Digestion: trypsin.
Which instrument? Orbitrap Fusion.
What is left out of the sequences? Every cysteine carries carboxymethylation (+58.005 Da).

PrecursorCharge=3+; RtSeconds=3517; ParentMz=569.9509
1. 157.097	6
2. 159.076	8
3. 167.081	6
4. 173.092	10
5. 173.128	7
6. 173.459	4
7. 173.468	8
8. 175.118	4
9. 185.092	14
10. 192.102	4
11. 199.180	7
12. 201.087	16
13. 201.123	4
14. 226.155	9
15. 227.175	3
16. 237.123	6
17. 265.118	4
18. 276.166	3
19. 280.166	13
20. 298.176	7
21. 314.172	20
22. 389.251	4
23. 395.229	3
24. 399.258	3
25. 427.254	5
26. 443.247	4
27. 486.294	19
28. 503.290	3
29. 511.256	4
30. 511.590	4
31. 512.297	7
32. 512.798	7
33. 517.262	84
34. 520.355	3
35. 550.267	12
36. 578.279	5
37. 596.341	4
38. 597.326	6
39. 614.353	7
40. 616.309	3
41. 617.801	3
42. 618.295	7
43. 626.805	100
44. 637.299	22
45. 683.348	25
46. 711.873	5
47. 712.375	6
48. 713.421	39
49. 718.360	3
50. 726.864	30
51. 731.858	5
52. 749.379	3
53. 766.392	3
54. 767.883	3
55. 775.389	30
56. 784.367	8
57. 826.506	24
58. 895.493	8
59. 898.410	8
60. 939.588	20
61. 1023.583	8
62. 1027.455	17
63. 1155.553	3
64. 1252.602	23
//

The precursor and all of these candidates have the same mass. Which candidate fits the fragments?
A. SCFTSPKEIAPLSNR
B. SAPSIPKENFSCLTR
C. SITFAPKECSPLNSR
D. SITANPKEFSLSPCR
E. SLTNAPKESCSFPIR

B fits best. Ion matches (b and y): 1 for A, 16 for B, 2 for C, 2 for D and 2 for E.

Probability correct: 0.99
Peaks accounted for:
y1+ +R 175.118
y2+ +T 276.166
y3+ +L 389.251
y4+ +C 550.267
y5+ +S 637.299
y6+ +F 784.367
y7+ +N 898.410
y8+ +E 1027.455
y9+ +K 1155.553
y9++ 578.279
y10+ +P 1252.602
y10++ 626.805
y11++ +I 683.348
y12++ +S 726.864
y13++ +P 775.389
y13+++ 517.262
b2+ +SA 159.076
y10-H2O++ 617.801
y10-NH3++ 618.295
int. PS-CO 157.097
int. PS-H2O 167.081
int. SI-CO 173.128
int. PS 185.092
int. SI 201.123
int. PK 226.155
int. PSI-H2O 280.166
int. PSI 298.176
int. PSIP 395.229
int. PKENF 616.309